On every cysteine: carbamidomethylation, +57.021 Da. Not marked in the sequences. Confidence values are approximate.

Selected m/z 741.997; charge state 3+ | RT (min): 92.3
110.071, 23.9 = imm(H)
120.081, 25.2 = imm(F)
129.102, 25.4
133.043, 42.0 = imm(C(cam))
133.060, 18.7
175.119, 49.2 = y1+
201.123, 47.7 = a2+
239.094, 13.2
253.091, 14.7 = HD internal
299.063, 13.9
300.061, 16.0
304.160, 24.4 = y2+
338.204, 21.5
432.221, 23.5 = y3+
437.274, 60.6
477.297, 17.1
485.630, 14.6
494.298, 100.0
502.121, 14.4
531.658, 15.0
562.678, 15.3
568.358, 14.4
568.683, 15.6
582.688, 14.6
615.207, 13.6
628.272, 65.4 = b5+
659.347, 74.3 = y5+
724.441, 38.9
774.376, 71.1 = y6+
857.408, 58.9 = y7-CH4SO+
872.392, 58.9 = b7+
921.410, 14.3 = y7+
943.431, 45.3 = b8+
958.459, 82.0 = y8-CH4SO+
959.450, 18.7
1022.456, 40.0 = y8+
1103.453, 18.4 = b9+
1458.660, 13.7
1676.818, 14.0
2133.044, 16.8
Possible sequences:
1) DIFHDLMACVTM(ox)DNLQER [99%]
Formula: C92H146N26O32S3
Calculated monoisotopic mass: 2222.9759 Da
Matched intensity: 61%
Bonds covered: 11 of 17
Measured neutral mass: 2222.969 Da

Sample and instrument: Organism(s): Homo sapiens. Cytoplasmic protein fraction of SW480 cells; shotgun bottom-up proteomics on a Q Exactive. Sample details: strain: SW480; material: cells; health: colon carcinoma; treatment: KP1339; extract: cytoplasmic fraction; method: Q Exactive shotgun proteomics. Proteolysis was carried out with trypsin. Fragmented by HCD.